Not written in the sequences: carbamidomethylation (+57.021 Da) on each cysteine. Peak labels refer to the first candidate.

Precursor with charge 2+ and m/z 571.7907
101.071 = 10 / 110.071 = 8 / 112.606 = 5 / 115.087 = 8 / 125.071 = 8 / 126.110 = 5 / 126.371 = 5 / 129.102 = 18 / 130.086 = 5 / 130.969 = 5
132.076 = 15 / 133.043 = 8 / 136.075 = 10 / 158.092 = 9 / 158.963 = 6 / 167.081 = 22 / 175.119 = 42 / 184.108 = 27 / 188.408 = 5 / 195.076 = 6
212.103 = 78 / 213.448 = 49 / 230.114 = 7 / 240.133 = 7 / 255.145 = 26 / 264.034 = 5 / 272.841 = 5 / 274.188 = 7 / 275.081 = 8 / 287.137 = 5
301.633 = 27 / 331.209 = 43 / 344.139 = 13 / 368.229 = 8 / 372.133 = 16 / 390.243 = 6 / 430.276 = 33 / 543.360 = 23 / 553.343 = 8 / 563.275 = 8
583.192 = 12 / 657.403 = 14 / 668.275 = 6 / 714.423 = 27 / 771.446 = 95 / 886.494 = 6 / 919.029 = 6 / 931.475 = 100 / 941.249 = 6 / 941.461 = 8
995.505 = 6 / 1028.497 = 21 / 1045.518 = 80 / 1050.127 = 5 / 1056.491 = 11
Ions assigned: [(175.12, "y1 +R"), (274.19, "y2 +V"), (331.21, "y3 +G"), (430.28, "y4 +V"), (543.36, "y5 +L"), (657.40, "y6 +N"), (714.42, "y7 +G"), (771.45, "y8 +G"), (931.48, "y9 +C"), (1045.52, "y10 +N"), (212.10, "b2 +PN"), (372.13, "b3 +C"), (158.09, "y1-NH3"), (1028.50, "y10-NH3"), (195.08, "b2-NH3"), (583.19, "b6-NH3"), (184.11, "a2"), (344.14, "a3"), (563.28, "precursor-NH3++"), (275.08, "int NC"), (133.04, "imm(C(cam))")]
Interpretation: PNCGGNLVGVR (very strong)
Molecular formula: C46H79N17O15S; Precursor mass error: +0.5 ppm; Order not shown by the fragments: none

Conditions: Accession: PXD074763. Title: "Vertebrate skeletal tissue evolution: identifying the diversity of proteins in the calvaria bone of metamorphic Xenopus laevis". The sample was sourced from Xenopus laevis. Stage NF60 calvaria cleaned with collagenase/trypsin and dried, chondroitinase-treated, then extracted sequentially with 4 M guanidine (E1) and 0.5 M EDTA (E2). SP3 cleanup and trypsin digestion, reversed-phase nanoLC on UltiMate 3000 with Q Exactive HF-X, HCD. The protease used was trypsin. MS2 spectra: HCD, acquired on Q Exactive HF-X.